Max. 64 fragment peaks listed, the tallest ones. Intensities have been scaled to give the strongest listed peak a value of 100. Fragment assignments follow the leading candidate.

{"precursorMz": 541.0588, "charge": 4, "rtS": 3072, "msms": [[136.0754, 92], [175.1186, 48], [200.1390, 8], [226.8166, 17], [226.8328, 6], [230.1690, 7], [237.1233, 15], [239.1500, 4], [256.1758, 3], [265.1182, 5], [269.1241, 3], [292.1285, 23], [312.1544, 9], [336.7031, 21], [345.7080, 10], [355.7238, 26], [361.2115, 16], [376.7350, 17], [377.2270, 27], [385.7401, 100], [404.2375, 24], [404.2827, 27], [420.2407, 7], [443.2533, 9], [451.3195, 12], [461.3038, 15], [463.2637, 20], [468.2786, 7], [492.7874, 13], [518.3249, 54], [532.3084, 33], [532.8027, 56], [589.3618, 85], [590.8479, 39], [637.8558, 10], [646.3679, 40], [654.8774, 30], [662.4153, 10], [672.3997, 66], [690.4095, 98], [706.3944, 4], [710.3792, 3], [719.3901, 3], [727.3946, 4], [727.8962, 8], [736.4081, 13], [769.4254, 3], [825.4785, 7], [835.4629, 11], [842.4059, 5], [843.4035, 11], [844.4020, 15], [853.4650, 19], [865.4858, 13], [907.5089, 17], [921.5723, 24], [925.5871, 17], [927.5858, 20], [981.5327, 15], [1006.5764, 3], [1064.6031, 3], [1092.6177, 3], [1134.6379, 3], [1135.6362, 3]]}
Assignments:
m/z 136.0754: imm Y
m/z 175.1186: y_1
m/z 237.1233: internal-TY-CO
m/z 256.1758: internal-VR
m/z 265.1182: internal-TY
m/z 292.1285: internal-YQ
m/z 312.1544: internal-PVD
m/z 361.2115: y_9+++
m/z 376.7350: y_6-H2O++
m/z 377.2270: y_6-NH3++
m/z 385.7401: y_6++
m/z 404.2827: b_1
m/z 443.2533: y_7++
m/z 461.3038: b_2
m/z 492.7874: y_8++
m/z 518.3249: b_3
m/z 532.3084: y_9-H2O++
m/z 532.8027: y_9-NH3++
m/z 589.3618: b_4
m/z 590.8479: y_10++
m/z 646.3679: y_11-NH3++
m/z 654.8774: y_11++
m/z 662.4153: a_5
m/z 672.3997: b_5-H2O
m/z 690.4095: b_5
m/z 727.8962: y_12-NH3++
m/z 736.4081: y_12++
m/z 825.4785: a_6
m/z 835.4629: b_6-H2O
m/z 853.4650: b_6
m/z 981.5327: b_7
m/z 1064.6031: y_9-NH3
Rank 1: (+304.21)-VGGATYQVPVDVRPSRR, 0.99
Theoretical neutral mass: 2160.2088 Da
Neutral mass: 2160.206 Da
Order taken from the database: V12-R16

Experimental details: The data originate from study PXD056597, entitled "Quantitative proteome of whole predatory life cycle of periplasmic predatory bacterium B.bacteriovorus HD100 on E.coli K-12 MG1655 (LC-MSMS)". The sample analysed here came from Bdellovibrio bacteriovorus HD100. Recorded for this sample: strain: HD100 and K-12 MG1655; material: cell pellet; genotype: wild type; medium: Ca/HEPES buffer. Proteolysis was carried out with trypsin. Instrument for these spectra: Orbitrap Fusion Lumos.